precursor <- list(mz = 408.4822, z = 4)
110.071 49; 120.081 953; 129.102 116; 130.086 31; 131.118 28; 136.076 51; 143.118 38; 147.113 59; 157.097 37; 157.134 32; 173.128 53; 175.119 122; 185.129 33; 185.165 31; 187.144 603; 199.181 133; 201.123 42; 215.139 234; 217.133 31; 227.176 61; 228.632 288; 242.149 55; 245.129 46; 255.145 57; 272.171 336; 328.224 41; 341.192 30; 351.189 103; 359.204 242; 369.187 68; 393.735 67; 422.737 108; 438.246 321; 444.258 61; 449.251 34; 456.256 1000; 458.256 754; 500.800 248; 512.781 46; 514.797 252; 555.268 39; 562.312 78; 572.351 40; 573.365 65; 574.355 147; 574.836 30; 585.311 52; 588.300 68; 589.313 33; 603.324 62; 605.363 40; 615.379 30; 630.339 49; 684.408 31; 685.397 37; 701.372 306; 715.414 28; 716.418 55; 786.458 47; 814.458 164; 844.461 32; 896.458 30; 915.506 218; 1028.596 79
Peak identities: 175.119 [y1 +R]; 272.171 [y2 +P]; 359.204 [y3 +S]; 456.256 [y4 +P]; 228.632 [y4++]; 603.324 [y5 +F]; 215.139 [b2 +TI]; 328.224 [b3 +I]; 844.461 [b7]; 422.737 [b7++]; 915.506 [b8 +A]; 458.256 [b8++]; 1028.596 [b9 +I]; 514.797 [b9++]; 255.145 [y2-NH3]; 341.192 [y3-H2O]; 438.246 [y4-H2O]; 585.311 [y5-H2O]; 449.251 [b8-H2O++]; 187.144 [a2]; 157.134 [int. AI-CO]; 185.129 [int. AI]; 199.181 [int. II-CO]; 217.133 [int. FP-CO]; 227.176 [int. II]; 245.129 [int. FP]; 110.071 [imm(H)]; 120.081 [imm(F)]
Best candidate: TIIIHHEAIFPSPR (near certain)
Residues whose order the peaks leave open: T1-I2, I4-E7

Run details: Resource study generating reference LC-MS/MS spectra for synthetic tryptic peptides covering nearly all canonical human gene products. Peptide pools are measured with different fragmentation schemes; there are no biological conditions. Experimental condition: run type: standard. Fragmentation method: HCD. These are synthetic peptides, not a digest.